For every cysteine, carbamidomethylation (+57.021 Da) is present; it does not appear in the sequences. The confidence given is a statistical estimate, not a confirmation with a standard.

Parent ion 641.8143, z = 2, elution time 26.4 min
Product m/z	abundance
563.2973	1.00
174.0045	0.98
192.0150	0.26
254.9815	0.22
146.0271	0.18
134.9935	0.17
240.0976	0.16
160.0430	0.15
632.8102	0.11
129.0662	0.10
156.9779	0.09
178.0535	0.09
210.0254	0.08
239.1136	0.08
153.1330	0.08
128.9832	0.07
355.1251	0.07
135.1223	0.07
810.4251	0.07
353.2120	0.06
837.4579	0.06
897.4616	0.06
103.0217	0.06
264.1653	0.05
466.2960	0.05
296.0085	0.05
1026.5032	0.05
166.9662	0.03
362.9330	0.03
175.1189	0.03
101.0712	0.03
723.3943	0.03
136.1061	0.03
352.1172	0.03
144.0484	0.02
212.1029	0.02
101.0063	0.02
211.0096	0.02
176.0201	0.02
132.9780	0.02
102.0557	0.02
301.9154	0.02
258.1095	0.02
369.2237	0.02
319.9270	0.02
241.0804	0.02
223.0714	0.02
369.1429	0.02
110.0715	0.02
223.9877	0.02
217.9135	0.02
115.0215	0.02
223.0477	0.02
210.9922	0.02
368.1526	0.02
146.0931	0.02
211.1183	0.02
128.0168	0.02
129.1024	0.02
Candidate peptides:
1. QQESSEQLAEK[Label:13C(6)]	99%
PTMs: a heavy SILAC label on K11; Chemical formula: C45[13C]6H85N15O23; Calculated mass: 1281.6144 Da; Precursor error: -0.3 ppm; Matched intensity: 19%; Cleavages seen: 7 of 10; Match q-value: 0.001; Protein: Supervillin (Svil, Q8K4L3); Measured neutral mass: 1281.614 Da
Fragment matches: 101.0712 a1, 102.0557 imm. E, 135.1223 y1-H2O, 136.1061 y1-NH3, 153.1330 y1, 239.1136 b2-H2O, 240.0976 b2-NH3, 264.1653 y2-H2O, 353.2120 y3, 368.1526 b3-H2O, 369.1429 b3-NH3, 466.2960 y4, 632.8102 precursor-H2O²⁺, 723.3943 y6, 810.4251 y7, 897.4616 y8, 1026.5032 y9

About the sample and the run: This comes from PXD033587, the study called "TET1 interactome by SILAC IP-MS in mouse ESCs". Species of origin: Mus musculus. The study asks whether TET1 has catalytic activity-independent functions at bivalent genes in mouse embryonic stem cells by mapping its protein interactome. FLAG-tagged TET1 immunoprecipitates were compared with empty-vector immunoprecipitates by SILAC, in two label-swapped biological replicates. Experimental condition: material: embryonic stem cells; silac mix: Tet1 FLAG IP (light) vs empty vector IP (heavy). The protease here was trypsin. Acquired on LTQ Orbitrap Velos with HCD.